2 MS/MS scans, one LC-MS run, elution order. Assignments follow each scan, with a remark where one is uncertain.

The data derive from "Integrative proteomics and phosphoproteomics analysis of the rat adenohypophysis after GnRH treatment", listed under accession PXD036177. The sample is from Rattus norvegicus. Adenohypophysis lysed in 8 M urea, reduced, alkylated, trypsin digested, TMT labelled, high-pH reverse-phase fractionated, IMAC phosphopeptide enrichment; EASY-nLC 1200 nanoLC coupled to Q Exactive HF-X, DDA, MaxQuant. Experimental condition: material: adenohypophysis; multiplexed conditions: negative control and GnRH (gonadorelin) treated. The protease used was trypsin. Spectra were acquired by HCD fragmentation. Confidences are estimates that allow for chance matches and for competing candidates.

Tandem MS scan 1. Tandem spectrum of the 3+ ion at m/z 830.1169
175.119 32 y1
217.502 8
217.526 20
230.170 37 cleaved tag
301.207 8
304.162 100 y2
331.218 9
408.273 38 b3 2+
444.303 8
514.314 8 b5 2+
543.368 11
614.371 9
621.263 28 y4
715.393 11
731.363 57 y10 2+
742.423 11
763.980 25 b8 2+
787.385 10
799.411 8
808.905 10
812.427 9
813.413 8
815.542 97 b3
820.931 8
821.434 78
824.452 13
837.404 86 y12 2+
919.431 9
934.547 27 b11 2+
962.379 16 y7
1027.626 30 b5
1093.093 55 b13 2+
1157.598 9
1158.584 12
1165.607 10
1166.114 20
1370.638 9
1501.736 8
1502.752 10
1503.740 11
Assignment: [TMT6plex]-IK[TMT6plex]DPDAAK[TMT6plex]PEDW[Oxidation]DER 0.40

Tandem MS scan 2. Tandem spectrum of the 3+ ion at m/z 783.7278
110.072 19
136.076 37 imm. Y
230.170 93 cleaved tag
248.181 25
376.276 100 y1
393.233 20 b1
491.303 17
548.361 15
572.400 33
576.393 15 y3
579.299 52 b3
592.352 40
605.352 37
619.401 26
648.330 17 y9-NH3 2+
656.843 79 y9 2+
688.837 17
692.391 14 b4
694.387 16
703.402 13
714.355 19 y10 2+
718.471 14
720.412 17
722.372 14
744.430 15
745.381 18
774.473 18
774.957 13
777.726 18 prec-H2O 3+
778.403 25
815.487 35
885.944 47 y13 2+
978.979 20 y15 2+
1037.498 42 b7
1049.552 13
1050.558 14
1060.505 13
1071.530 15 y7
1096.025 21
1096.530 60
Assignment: [TMT6plex]-YADLTEDQLPSC[Carbamidomethyl]ESLK[TMT6plex] with a sodium ion in place of a proton (+21.982 Da) (unlocalised) 0.90
From protein: Phosphoglycerate mutase 1 (Pgam1, P25113)
Residues: 142-157